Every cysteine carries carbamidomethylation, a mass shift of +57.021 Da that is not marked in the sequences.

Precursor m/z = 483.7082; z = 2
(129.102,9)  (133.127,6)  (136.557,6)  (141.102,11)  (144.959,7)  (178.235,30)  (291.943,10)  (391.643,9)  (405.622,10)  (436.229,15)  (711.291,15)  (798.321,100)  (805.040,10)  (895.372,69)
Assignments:
- y3, 436.23
- y5, 711.29
- y6, 798.32
- y7, 895.37
- a2, 141.10
Shortlist:
#1 APSCDFNR, probability 0.98
Elemental formula: C39H59N13O14S
Monoisotopic mass: 965.4025 Da
Matched intensity: 69%
Neutral mass: 965.402 Da
Residues the ladder does not order: C4-D5, F6-R8

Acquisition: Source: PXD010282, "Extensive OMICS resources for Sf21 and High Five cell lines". The study's record names Spodoptera frugiperda and Trichoplusia ni. The sample: strain: High Five; material: cells; extract: tryptic peptides, high pH reversed-phase prefractionated; method: MaxQuant Andromeda peak list, HCD FTMS. The digestion used trypsin. Note that fragments of known charge are reported as if singly charged.